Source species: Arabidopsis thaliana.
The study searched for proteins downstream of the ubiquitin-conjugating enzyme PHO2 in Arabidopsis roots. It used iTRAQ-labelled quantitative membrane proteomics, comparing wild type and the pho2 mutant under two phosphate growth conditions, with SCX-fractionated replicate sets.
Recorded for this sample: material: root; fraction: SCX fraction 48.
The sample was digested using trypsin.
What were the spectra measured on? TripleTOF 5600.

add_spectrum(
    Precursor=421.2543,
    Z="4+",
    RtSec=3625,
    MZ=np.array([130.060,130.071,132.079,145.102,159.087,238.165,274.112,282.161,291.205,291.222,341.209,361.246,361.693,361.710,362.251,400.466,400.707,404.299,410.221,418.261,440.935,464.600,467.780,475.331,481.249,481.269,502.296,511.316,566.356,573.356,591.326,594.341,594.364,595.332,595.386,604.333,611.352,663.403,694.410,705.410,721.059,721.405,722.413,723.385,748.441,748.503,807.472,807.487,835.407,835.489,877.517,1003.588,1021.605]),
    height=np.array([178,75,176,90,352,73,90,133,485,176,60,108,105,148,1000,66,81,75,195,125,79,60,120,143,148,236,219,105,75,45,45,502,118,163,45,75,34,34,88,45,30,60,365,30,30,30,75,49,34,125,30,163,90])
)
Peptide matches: {"[iTRAQ4plex]-HQAIQIVSWLAK[iTRAQ4plex]": 0.99}
Modified residues: an iTRAQ 4-plex tag on the N-terminus and an iTRAQ 4-plex tag on K12 | Elemental formula: C73[13C]6H128N20[15N]2O18 | Share of listed intensity explained: 51% | Backbone bonds with an ion: 9 of 11 | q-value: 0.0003 | Order not fixed by the main ion series: H1-Q2, A11-K12
Fragment assignments: 362.251 -> y2 | 594.341 -> b4 | 722.413 -> b5 | 481.269 -> b3 | 502.296 -> b8-H2O²⁺ | 410.221 -> b2 | 595.332 -> b9-H2O²⁺ | 1003.588 -> b8-H2O | 361.710 -> b5²⁺ | 475.331 -> y3 | 835.489 -> b6 | 467.780 -> b7²⁺ | 1021.605 -> b8 | 694.410 -> a5 | 604.333 -> b9²⁺ | 807.487 -> a6 | 748.441 -> y5